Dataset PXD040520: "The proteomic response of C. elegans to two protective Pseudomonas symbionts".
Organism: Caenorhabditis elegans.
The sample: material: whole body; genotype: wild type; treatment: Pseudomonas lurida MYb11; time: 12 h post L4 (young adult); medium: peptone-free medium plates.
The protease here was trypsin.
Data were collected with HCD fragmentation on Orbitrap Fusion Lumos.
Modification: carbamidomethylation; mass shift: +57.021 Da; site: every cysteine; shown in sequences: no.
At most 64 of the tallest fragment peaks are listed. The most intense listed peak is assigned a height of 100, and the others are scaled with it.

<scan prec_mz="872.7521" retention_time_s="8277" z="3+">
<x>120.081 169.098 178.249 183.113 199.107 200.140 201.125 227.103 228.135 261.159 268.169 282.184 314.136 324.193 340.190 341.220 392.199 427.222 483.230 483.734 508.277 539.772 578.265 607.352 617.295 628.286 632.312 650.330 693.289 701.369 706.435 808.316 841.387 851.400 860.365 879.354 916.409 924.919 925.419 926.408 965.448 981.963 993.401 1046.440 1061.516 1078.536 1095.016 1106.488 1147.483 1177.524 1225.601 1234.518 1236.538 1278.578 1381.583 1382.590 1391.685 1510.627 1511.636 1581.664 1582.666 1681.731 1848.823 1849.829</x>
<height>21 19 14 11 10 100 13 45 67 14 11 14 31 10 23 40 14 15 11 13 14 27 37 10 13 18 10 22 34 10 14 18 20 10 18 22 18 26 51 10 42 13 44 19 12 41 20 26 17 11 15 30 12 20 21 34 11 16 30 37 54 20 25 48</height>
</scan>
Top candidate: GHLDNISNNLFLTAINADN(+0.98)GEMNK (99%)
Monoisotopic mass: 2615.2286 Da
Error: +2.2 ppm
Explained intensity: 30%
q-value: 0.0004
Protein: Probable aconitate hydratase, mitochondrial (aco-2, P34455)
Position in protein: 602-625
Protein's organism: Caenorhabditis elegans
Observed mass: 2615.234 Da
Stretches of unproven order: G1-I6, S7-N8, G20-E21, N23-K24
Peak annotations: 261.16: y2+, 392.20: y3+, 578.27: y5+, 693.29: y6+, 808.32: y7+, 879.35: y8+, 993.40: y9+, 1106.49: y10+, 1177.52: y11+, 1278.58: y12+, 650.33: b6+, 851.40: b8+, 965.45: b9+, 483.23: b9++, 1078.54: b10+, 539.77: b10++, 1225.60: b11+, 632.31: b6-H2O+, 1061.52: b10-NH3+, 120.08: immonium F, 483.73: b9++ iso1